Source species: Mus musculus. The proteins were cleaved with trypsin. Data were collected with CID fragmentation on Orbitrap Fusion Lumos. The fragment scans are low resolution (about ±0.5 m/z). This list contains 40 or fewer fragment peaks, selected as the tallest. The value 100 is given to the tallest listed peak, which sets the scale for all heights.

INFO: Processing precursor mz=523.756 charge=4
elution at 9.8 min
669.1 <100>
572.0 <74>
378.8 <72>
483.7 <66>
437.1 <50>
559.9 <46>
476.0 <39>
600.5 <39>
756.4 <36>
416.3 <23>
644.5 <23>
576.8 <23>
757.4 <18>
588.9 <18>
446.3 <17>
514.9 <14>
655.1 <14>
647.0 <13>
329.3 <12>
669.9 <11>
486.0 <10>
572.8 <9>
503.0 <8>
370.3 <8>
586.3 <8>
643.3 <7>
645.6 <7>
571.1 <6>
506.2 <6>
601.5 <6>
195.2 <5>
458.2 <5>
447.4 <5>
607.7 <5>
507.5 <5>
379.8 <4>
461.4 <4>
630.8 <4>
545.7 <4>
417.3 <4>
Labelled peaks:
329.3,y3
378.8,y7^2+
416.3,b2
417.3,b2 iso1
446.3,b11^3+
458.2,y4
476.0,y9^2+
503.0,y14^3+ or b13^3+
559.9,y16^3+
572.0,b9^2+
588.9,y11-H2O^2+ or b15^3+
600.5,b10^2+
643.3,y6
669.1,b11^2+
756.4,y7
757.4,y7 iso1
Top candidate: (tmt)-GEP(ox)GVRGEDGHP(ox)GQEGPR
Posterior probability: 70%
Measured neutral mass: 2090.995 Da